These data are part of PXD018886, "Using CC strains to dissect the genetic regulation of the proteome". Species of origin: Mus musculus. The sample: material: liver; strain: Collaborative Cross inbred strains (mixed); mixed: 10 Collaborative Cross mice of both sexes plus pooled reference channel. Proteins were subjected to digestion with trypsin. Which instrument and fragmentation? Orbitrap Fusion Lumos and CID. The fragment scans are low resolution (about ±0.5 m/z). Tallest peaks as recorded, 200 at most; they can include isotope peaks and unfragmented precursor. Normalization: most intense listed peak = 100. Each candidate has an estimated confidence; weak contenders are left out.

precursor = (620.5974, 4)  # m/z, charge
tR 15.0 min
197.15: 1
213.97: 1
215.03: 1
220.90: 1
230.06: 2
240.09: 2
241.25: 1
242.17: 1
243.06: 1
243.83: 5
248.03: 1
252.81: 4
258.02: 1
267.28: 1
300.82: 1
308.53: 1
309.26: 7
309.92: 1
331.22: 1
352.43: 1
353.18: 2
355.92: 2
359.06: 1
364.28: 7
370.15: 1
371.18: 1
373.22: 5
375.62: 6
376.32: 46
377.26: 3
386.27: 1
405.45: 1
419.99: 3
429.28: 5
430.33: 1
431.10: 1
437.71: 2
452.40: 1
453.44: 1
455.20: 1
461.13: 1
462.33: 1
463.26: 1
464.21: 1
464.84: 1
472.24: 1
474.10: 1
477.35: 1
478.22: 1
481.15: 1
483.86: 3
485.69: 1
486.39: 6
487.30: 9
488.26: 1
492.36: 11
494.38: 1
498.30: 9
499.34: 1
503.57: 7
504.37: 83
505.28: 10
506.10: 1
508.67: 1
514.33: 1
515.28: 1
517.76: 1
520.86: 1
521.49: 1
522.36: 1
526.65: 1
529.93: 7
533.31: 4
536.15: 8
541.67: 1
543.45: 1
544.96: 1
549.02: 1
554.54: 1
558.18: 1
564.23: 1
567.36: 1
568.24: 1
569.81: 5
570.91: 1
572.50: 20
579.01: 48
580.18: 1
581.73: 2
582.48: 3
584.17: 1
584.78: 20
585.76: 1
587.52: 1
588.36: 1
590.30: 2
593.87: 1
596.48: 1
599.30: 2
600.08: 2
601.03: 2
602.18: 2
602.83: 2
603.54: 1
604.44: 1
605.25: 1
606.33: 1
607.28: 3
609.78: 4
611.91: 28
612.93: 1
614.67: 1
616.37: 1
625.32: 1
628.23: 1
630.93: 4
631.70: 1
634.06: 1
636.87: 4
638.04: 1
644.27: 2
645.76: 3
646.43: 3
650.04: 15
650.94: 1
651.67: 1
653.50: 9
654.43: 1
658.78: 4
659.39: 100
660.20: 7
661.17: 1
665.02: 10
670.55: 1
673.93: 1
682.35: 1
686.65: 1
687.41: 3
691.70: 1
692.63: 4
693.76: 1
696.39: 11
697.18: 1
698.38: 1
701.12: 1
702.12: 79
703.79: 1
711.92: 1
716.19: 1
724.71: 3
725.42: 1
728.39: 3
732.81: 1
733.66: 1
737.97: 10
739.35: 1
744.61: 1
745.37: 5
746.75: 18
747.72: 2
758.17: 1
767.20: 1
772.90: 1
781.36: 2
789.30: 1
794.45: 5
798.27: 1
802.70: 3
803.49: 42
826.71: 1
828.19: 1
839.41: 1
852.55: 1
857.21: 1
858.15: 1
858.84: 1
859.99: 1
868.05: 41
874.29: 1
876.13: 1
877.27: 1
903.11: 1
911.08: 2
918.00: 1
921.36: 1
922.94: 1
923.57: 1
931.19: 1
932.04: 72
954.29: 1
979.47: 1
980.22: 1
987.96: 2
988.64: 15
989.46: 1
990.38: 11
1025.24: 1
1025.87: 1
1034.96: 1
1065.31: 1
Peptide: [+229.1629]-QVDEHARPQTTLEQLQK[+229.1629]
P(correct): 0.99
Next best: none close
Modifications: a TMT 6/10/11-plex tag on the N-terminus and a TMT 6/10/11-plex tag on K17; Theoretical neutral mass: 2478.3596 Da; Precursor error: +0.3 ppm; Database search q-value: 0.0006; Source protein: 3-ketoacyl-CoA thiolase, mitochondrial (Acaa2, Q8BWT1); Species: Mus musculus; Peptide ends: one end was not made by the enzyme
Ions assigned:
252.81  y2(2+)
309.26  y3(2+)
376.32  y1
377.26  y1 13C
419.99  b5(2+)
429.28  a2
486.39  y2-H2O
487.30  y2-NH3
488.26  y2-NH3 13C
498.30  b11(3+)
504.37  y2
505.28  y2 13C
533.31  b7(2+)
572.50  b3
579.01  b13(3+)
659.39  y9(2+)
696.39  b10(2+)
737.97  b11-H2O(2+)
745.37  y4
746.75  b11(2+)
803.49  b12(2+)
868.05  b13(2+)
932.04  b14(2+)
988.64  b15(2+)